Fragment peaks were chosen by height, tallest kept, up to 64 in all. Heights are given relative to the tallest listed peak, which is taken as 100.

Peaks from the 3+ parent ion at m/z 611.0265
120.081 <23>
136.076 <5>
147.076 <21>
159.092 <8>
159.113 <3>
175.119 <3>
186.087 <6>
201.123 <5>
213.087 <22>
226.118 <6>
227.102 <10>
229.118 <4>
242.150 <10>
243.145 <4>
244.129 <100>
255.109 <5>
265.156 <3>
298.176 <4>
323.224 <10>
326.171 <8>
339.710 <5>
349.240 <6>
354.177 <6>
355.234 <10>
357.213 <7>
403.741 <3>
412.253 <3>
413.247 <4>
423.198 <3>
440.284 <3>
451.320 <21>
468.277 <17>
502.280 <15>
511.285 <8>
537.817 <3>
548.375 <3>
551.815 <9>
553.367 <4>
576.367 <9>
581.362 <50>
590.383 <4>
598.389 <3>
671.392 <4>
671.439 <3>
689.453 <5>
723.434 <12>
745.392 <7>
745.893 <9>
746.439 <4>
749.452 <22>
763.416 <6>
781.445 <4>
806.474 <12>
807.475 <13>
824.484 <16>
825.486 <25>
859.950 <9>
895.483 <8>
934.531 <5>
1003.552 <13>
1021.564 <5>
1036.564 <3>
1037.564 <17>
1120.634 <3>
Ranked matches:
- (tmtpro)-YLPAGQSVLLQLPQ 0.99
Mods: a TMTpro tag on the N-terminus | Error: +0.1 ppm | Cleavages seen: 10 of 13 | Source protein: Prohibitin 1 (Phb1, P67778) | Residues: 259-272 | Precursor neutral mass: 1830.058 Da
Peak identities: 147.076 [y1], 244.129 [y2], 357.213 [y3], 468.277 [b1], 581.362 [b2], 749.452 [b4], 806.474 [b5], 934.531 [b6], 1021.564 [b7], 1120.634 [b8], 226.118 [y2-H2O], 227.102 [y2-NH3], 1003.552 [b7-H2O], 440.284 [a1], 553.367 [a2], 186.087 [internal GQ], 242.150 [internal LQ], 354.177 [internal PAGQ], 355.234 [internal LLQ], 136.076 [Imm-Y], 807.475 [b5 isotope]

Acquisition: The sample derives from Mus musculus. Conditions of this sample: extract: streptavidin-enriched biotinylated proteins; fraction: fraction 9. The proteins had been digested by trypsin. MS2 fragmentation method: HCD.